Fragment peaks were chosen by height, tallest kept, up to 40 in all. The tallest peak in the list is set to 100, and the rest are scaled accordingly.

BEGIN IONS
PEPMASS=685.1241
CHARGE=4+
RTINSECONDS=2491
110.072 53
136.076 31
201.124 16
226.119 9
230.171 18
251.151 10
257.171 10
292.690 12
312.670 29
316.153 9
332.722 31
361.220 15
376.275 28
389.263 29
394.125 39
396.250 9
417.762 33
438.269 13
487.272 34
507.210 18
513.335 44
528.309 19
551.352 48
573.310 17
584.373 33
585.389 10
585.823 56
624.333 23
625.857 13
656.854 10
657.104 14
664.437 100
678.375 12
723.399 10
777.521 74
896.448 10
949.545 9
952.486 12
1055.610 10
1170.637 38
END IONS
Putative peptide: [+229.1629]-AADHVEDLPGALS[-18.0106]TLSDLHAHK[+229.1629]
Reliability: very low, 15%
Could also be: [+229.1629]-AADHVED[-18.0106]LPGALSTLSDLHAHK[+229.1629] (very low, 10%); [+229.1629]-AADHVE[-18.0106]DLPGALSTLSDLHAHK[+229.1629] (very low, 5%)
Same sequence; the site is what is uncertain.
Precursor neutral mass: 2736.467 Da
Matched peaks for the first candidate:
ion	m/z
y(1)	376.275
y(2)	513.335
y(2)++	257.171
y(3)	584.373
y(3)++	292.690
y(4)++	361.220
y(5)++	417.762
y(6)	949.545
y(9)++	625.857
b(3)	487.272
b(4)	624.333
b(4)++	312.670
b(5)	723.399
b(17)++	952.486
int. PGA	226.119
int. LSD	316.153
immonium H	110.072
whole tag	230.171

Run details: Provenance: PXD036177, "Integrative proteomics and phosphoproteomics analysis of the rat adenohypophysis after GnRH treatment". Sample from Rattus norvegicus. Sample conditions: material: adenohypophysis; multiplexed conditions: negative control and GnRH (gonadorelin) treated. Digestion protease: trypsin. Instrument: Q Exactive HF (fragmentation by HCD).